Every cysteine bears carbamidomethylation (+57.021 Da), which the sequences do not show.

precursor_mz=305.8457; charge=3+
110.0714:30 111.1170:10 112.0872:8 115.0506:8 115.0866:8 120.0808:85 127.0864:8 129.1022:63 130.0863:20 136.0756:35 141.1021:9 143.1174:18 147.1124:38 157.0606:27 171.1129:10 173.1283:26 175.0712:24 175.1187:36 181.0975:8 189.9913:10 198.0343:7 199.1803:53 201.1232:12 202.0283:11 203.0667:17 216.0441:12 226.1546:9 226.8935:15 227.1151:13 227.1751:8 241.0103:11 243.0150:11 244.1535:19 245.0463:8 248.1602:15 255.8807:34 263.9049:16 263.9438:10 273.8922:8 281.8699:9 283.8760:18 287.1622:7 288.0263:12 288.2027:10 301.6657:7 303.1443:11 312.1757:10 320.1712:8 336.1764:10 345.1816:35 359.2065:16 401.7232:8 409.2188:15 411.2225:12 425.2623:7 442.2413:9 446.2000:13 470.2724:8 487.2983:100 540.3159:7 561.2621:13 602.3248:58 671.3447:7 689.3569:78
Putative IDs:
1. LLSDSRPK (confidence 0.99)
Modifications: none; Formula: C39H70N12O13; Theoretical neutral mass: 914.5185 Da; Mass error: -3.6 ppm; Species: Mus musculus; Stretches of unproven order: S5-P7
Fragment assignments:
y1 147.1124
y4 487.2983
y4^2 244.1535
y5 602.3248
y5^2 301.6657
y6 689.3569
y6^2 345.1816
y7^2 401.7232
b2 227.1751
y1-H2O 129.1022
y1-NH3 130.0863
y2-H2O 226.1546
y4-NH3 470.2724
y6-H2O 671.3447
y6-H2O^2 336.1764
b4-H2O 411.2225
a2 199.1803
int. SDSR 446.2000
immonium R-NH3 112.0872

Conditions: Derived from Mus musculus. Protein digestion was performed with trypsin. Recorded on Q Exactive.